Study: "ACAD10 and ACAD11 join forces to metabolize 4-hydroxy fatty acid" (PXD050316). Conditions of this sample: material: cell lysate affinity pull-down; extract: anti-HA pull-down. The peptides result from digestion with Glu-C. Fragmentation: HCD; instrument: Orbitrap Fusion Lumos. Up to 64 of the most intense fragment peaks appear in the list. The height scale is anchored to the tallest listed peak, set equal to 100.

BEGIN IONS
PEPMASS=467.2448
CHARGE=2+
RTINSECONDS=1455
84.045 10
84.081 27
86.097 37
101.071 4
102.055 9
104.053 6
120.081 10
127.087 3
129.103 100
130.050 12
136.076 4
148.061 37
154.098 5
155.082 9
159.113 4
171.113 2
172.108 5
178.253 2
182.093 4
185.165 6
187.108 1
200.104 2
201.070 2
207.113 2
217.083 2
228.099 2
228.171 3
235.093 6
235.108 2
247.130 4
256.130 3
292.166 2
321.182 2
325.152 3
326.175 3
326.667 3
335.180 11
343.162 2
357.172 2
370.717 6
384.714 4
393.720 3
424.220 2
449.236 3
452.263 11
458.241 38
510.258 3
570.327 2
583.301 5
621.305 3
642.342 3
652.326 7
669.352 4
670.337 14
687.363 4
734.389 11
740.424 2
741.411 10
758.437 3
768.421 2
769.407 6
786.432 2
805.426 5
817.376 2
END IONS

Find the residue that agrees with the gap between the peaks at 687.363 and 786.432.
Gap of 99.069 observed, consistent with residue mass 99.068 for valine (V).

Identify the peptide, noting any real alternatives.
QALRMSVE
How sure: 0.99

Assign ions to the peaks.
458.241 [p-H2O++], 86.097 [L/I immonium], 148.061 [y1], 670.337 [b6-NH3], 130.050 [y1-H2O], 452.263 [b4-NH3], 734.389 [y6], 335.180 [b6-H2O++], 84.045 [E-H2O immonium], 102.055 [E immonium], 104.053 [M immonium], 769.407 [b7-NH3], 583.301 [b5-NH3], 805.426 [y7], 172.108 [a2], 384.714 [b7-H2O++], 247.130 [y2], 687.363 [b6], 182.093 [b2-H2O], 159.113 [int. SV-CO], 669.352 [b6-H2O], 101.071 [a1], 758.437 [a7], 621.305 [y5], 393.720 [b7++], 200.104 [b2], 786.432 [b7], 768.421 [b7-H2O], 187.108 [int. SV]

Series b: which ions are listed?
b2, b6 and b7.

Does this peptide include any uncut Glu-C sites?
None were missed.